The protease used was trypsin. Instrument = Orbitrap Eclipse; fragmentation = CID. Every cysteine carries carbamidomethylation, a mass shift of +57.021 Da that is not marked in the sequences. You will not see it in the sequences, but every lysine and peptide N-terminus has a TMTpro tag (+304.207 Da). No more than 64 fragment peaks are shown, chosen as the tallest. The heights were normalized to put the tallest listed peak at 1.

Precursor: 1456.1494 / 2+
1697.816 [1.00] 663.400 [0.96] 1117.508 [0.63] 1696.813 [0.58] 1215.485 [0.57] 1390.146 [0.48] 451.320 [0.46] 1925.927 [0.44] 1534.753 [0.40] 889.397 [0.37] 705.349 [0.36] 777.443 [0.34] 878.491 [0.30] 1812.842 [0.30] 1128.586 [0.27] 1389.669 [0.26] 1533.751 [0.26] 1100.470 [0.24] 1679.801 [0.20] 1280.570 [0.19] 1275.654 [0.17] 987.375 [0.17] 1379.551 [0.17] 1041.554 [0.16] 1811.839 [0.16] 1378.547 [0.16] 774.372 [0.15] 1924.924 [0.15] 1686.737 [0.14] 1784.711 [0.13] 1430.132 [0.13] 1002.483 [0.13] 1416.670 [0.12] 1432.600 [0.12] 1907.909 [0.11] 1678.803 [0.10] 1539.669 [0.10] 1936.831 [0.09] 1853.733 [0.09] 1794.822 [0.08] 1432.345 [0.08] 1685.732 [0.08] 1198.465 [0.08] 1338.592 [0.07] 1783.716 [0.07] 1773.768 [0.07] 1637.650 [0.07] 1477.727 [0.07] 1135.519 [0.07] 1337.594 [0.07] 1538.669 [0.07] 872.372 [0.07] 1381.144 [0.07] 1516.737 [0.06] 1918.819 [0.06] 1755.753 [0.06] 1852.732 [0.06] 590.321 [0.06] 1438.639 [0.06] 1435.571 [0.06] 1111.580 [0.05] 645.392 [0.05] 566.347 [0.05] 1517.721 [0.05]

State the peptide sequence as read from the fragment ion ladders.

The precursor is at m/z 1456.1494, its charge is 2+, and its neutral mass is 2910.284 Da.

y series, C-terminal end first, starting from the mass of water plus a proton (19.018):
y1 451.320: +432.302 = K(+304.21)
y2 566.347: +115.027 = D
y3 663.400: +97.053 = P
y4 777.443: +114.043 = N
y5 878.491: +101.048 = T
y6 1041.554: +163.063 = Y
y7 1128.586: +87.032 = S
y8 1275.654: +147.068 = F
y(n) 1533.751: +258.097 = a mass that would fit E + E
y(n) 1696.813: +163.062 = Y
y(n) 1811.839: +115.026 = D
y(n) 1924.924: +113.085 = L/I
Last y ion to MH+: 986.37 = a gap (residues unknown)

b series read N-terminus first; origin at a proton (1.007):
b(n) 590.321: +589.314 = a gap (residues unknown)
b(n) 705.349: +115.028 = D
b(n) 987.375: +282.026 = a gap (residues unknown)
b(n) 1215.485: +228.110 = maybe D + L/I, or E + V, or M + P; order not shown
b(n) 1378.547: +163.062 = Y
b(n) 1435.571: +57.024 = G
b(n) 1783.716: +348.145 = a gap (residues unknown)

Across the two ladders, b 1435.571 to the complement of y 1275.654: 201.07 = maybe N + S; order not shown

These steps get as far as {589.314}D{282.026}LDYG{201.07}FSYTNPDK, leaving the gaps open. L = Leu or Ile.

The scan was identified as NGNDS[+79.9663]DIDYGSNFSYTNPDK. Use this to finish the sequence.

[+304.2071]-NGN accounts for the 589.314 gap (calc. 589.314).
S[+79.9663]D accounts for the 282.026 gap (calc. 282.025).
SN accounts for the 201.07 gap (calc. 201.075).
The peptide's calculated mass is 2910.284 Da.

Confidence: almost certain, 99%
Peak identities: 451.320 -> y1+ +K, 566.347 -> y2+ +D, 663.400 -> y3+ +P, 777.443 -> y4+ +N, 878.491 -> y5+ +T, 1041.554 -> y6+ +Y, 1128.586 -> y7+ +S, 1275.654 -> y8+ +F, 1533.751 -> y11+ +GSN, 1696.813 -> y12+ +Y, 1811.839 -> y13+ +D, 1924.924 -> y14+ +I, 590.321 -> b3+ +NGN, 705.349 -> b4+ +D, 987.375 -> b6+ +S[+79.9663]D, 1215.485 -> b8+ +ID, 1378.547 -> b9+ +Y, 1435.571 -> b10+ +G, 1783.716 -> b13+ +SNF, 645.392 -> y3-H2O+, 1516.737 -> y11-NH3+, 1678.803 -> y12-H2O+, 1679.801 -> y12-NH3+, 1794.822 -> y13-NH3+, 1907.909 -> y14-NH3+, 774.372 -> b5-H3PO4+, 889.397 -> b6-H3PO4+, 1002.483 -> b7-H3PO4+, 1117.508 -> b8-H3PO4+, 1198.465 -> b8-NH3+, 1280.570 -> b9-H3PO4+, 1337.594 -> b10-H3PO4+, 1538.669 -> b12-H3PO4+, 1685.732 -> b13-H3PO4+, 1852.732 -> b14-H2O+, 1853.733 -> b14-NH3+, 1338.592 -> b10-H3PO4+ iso1, 1379.551 -> b9+ iso1, 1534.753 -> y11+ iso1, 1539.669 -> b12-H3PO4+ iso1, 1686.737 -> b13-H3PO4+ iso1, 1697.816 -> y12+ iso1, 1784.711 -> b13+ iso1, 1812.842 -> y13+ iso1